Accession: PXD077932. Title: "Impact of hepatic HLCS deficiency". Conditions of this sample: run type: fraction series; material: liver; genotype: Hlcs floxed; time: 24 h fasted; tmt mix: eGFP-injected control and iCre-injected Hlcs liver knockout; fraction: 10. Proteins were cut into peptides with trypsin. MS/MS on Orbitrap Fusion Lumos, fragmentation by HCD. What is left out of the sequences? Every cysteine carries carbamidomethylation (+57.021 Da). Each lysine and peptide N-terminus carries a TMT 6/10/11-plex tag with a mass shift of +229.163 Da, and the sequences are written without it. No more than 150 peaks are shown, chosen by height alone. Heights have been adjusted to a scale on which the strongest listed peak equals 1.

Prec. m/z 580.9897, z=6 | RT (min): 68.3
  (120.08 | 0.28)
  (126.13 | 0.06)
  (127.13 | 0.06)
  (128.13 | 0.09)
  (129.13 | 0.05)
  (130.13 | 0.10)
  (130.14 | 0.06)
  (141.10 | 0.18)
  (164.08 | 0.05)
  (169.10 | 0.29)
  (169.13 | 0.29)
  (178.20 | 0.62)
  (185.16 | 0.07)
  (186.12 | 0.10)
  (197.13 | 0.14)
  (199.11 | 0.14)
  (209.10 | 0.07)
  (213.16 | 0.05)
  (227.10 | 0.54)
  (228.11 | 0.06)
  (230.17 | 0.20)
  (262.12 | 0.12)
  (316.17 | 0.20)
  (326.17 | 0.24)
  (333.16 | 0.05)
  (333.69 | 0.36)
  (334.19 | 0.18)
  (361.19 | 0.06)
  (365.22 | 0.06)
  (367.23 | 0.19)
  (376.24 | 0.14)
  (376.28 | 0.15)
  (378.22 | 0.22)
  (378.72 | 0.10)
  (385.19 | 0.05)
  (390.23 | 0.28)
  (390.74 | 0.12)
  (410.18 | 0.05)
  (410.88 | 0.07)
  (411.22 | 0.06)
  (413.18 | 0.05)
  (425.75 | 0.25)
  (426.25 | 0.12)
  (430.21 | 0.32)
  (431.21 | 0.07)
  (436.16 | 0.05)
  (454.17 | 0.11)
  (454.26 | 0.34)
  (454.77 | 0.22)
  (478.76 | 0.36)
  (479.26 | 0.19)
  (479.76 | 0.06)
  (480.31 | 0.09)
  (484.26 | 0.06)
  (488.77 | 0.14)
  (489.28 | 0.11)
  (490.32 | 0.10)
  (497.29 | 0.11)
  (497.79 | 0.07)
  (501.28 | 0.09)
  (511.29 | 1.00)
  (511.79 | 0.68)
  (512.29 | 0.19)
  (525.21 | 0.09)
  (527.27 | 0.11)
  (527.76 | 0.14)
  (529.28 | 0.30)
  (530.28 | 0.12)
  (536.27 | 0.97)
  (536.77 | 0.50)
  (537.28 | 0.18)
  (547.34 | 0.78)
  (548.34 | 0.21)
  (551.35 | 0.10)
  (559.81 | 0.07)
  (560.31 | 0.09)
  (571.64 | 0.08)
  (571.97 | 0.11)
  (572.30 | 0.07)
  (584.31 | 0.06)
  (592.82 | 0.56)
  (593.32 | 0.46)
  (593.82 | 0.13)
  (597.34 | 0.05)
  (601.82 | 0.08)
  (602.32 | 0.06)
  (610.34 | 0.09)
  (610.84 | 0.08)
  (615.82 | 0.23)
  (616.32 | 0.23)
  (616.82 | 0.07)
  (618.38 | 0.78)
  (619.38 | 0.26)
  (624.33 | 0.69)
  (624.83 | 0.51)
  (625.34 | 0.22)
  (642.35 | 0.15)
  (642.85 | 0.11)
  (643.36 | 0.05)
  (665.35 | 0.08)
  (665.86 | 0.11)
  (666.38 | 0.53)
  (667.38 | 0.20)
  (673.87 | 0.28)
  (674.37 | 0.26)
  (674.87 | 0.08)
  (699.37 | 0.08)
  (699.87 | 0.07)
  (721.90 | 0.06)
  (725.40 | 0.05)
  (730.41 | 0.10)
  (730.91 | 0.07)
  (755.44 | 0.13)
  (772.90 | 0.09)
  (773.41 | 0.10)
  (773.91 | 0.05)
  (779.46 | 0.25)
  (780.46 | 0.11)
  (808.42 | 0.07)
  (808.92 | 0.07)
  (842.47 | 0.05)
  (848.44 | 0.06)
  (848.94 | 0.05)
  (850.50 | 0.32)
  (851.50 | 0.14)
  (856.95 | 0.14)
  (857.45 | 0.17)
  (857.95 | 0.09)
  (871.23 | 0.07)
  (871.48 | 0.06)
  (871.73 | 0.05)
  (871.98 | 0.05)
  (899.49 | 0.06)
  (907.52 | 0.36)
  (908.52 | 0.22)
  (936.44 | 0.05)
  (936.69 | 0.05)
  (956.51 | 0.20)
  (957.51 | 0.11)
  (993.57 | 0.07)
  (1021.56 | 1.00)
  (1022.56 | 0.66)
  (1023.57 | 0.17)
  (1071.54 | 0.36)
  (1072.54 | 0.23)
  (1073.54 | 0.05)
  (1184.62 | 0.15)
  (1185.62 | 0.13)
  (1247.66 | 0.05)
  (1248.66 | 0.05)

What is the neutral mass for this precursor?
In daltons, 3479.895, from (m/z − 1.00728) × 6.

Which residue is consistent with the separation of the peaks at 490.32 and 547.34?
The two peaks differ by 57.02; this matches glycine (G), residue mass 57.02.

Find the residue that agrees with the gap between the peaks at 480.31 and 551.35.
The residue mass of alanine (A) is 71.04, which matches the gap of 71.04.

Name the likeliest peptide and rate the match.
1. HIADLAGNPEVILPVPAFNVIN[+0.9840]GGSHAGNK 0.99

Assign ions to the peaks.
y1 +K (376.28); y2 +N (490.32); y3 +G (547.34); y4 +A (618.38); y5 +H (755.44); y5^2+ (378.22); y6 +S (842.47); y7 +G (899.49); y8 +G (956.51); y8^2+ (478.76); y9 +N[+0.9840] (1071.54); y9^2+ (536.27); y10 +I (1184.62); y10^2+ (592.82); y11^2+ +V (642.35); y12^2+ +N (699.37); y13^2+ +F (772.90); y14^2+ +A (808.42); y15^2+ +P (856.95); y15^3+ (571.64); b1 +H (367.23); b2 +I (480.31); b3 +A (551.35); b4 +D (666.38); b4^2+ (333.69); b5 +L (779.46); b5^2+ (390.23); b6 +A (850.50); b6^2+ (425.75); b7 +G (907.52); b7^2+ (454.26); b8 +N (1021.56); b8^2+ (511.29); b9^2+ +P (559.81); b10 +E (1247.66); b10^2+ (624.33); b11^2+ +V (673.87); b12^2+ +I (730.41); y9-18^2+ (527.27); y9-17^2+ (527.76); y15-17^2+ (848.44); b10-17^2+ (615.82); b11-17^2+ (665.35); b12-17^2+ (721.90); a8 (993.57); internal PA-28 (141.10); internal PA (169.10); internal PV-28 (169.13); internal VI-28 (185.16); internal PV (197.13); internal PE-28 (199.11); internal HA (209.10); internal VI (213.16); internal PE (227.10); internal FN (262.12); internal PAF (316.17); internal PEV (326.17); internal AFN (333.16); internal FNV (361.19); internal PVPA (365.22); internal PAFN (430.21); internal PVPAF (512.29); internal PAFNV (529.28); imm(F) (120.08); tag ion (230.17); tag reporter (126.13); tag reporter (127.13); tag reporter (128.13); tag reporter (129.13); tag reporter (130.13); tag reporter (130.14); internal PE M+1 (228.11); b4^2+ M+1 (334.19); y5^2+ M+1 (378.72); b5^2+ M+1 (390.74); b6^2+ M+1 (426.25); internal PAFN M+1 (431.21); b7^2+ M+1 (454.77); y8^2+ M+1 (479.26); y8^2+ M+2 (479.76); b8^2+ M+1 (511.79); internal PAFNV M+1 (530.28); y9^2+ M+1 (536.77); y9^2+ M+2 (537.28); y3 M+1 (548.34); b9^2+ M+1 (560.31); y15^3+ M+1 (571.97); y15^3+ M+2 (572.30); y10^2+ M+1 (593.32); y10^2+ M+2 (593.82); b10-17^2+ M+1 (616.32); b10-17^2+ M+2 (616.82); y4 M+1 (619.38); b10^2+ M+1 (624.83); b10^2+ M+2 (625.34); y11^2+ M+1 (642.85); y11^2+ M+2 (643.36); b11-17^2+ M+1 (665.86); b4 M+1 (667.38); b11^2+ M+1 (674.37); b11^2+ M+2 (674.87); y12^2+ M+1 (699.87); b12^2+ M+1 (730.91); y13^2+ M+1 (773.41); y13^2+ M+2 (773.91); b5 M+1 (780.46); y14^2+ M+1 (808.92); y15-17^2+ M+1 (848.94); b6 M+1 (851.50); y15^2+ M+1 (857.45); y15^2+ M+2 (857.95); b7 M+1 (908.52); y8 M+1 (957.51); b8 M+1 (1022.56); b8 M+2 (1023.57); y9 M+1 (1072.54); y9 M+2 (1073.54); y10 M+1 (1185.62); b10 M+1 (1248.66)